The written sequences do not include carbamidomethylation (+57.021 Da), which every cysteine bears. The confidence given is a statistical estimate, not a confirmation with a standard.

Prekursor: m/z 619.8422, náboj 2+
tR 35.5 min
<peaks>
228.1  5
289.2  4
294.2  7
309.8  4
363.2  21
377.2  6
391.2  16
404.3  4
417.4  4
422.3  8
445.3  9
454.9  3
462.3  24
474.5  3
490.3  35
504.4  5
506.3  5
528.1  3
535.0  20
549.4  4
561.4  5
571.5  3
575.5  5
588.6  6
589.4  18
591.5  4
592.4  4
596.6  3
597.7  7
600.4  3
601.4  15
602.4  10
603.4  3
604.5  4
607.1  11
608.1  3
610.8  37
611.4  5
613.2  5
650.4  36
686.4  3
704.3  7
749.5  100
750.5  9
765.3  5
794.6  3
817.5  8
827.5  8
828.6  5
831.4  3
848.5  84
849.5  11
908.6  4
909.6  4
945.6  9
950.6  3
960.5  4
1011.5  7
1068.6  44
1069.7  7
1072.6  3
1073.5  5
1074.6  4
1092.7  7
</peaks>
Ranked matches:
  GIGYVVDLQFK, 0.99
Calculated monoisotopic mass: 1237.6707 Da | Backbone bonds with an ion: 10 of 10 | Protein: Protein translocase subunit SecD (secD, P9WGP1) | Order not shown by the fragments: none
Interpreted peaks: b3+ at 228.1 | y2+ at 294.2 | a4+ at 363.2 | b4+ at 391.2 | y3-H2O+ at 404.3 | y3+ at 422.3 | a5+ at 462.3 | b5+ at 490.3 | y8++ at 506.3 | y9++ at 535.0 | b6-H2O+ at 571.5 | b6+ at 589.4 | y10++ at 591.5 | precursor-H2O++ at 610.8 | y5+ at 650.4 | b7-H2O+ at 686.4 | b7+ at 704.3 | y6+ at 749.5 | y6+ M+1 at 750.5 | b8+ at 817.5 | y7-NH3+ at 831.4 | y7+ at 848.5 | y7+ M+1 at 849.5 | b9+ at 945.6 | y8+ at 1011.5 | y9+ at 1068.6 | y9+ M+1 at 1069.7 | b10+ at 1092.7

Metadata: The biological material was derived from Mycobacterium tuberculosis variant bovis BCG. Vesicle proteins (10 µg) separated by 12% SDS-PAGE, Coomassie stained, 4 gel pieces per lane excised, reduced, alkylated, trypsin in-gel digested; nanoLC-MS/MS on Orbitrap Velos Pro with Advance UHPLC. The digest was prepared with trypsin. Measurements were performed with LTQ Orbitrap Velos Pro as the instrument. Fragments were measured at unit resolution, so match them within 0.5 m/z.